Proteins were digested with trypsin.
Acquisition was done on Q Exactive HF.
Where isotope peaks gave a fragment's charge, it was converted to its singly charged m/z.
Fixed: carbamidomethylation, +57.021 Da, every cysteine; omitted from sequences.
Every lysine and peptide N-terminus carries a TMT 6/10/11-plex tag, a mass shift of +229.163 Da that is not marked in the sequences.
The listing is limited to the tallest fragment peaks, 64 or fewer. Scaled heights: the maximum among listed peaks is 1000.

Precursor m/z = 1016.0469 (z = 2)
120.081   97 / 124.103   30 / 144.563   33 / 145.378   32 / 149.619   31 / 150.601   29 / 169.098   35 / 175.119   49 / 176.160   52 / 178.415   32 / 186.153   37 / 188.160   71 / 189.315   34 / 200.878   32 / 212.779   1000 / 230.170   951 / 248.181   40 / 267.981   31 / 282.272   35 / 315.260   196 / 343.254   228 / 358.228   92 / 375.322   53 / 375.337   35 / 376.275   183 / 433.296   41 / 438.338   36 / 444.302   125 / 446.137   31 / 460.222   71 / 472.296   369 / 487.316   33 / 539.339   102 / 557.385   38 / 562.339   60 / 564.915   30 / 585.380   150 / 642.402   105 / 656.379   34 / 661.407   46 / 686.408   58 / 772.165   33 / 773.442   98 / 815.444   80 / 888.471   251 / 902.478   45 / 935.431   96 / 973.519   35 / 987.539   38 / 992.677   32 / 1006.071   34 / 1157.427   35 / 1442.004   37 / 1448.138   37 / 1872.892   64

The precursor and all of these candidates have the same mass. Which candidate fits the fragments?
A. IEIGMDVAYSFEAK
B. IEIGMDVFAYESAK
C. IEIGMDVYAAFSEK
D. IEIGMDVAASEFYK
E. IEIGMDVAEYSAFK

The answer is D. Matched b and y ions by option: 9 for A, 8 for B, 8 for C, 13 for D and 9 for E.

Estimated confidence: 0.99
Ions assigned: 376.275: y1 | 539.339: y2 | 686.408: y3 | 815.444: y4 | 902.478: y5 | 973.519: y6 | 343.254: b1 | 472.296: b2 | 585.380: b3 | 642.402: b4 | 773.442: b5 | 888.471: b6 | 987.539: b7 | 315.260: a1 | 444.302: a2 | 557.385: a3 | 120.081: F immonium | 230.170: cleaved tag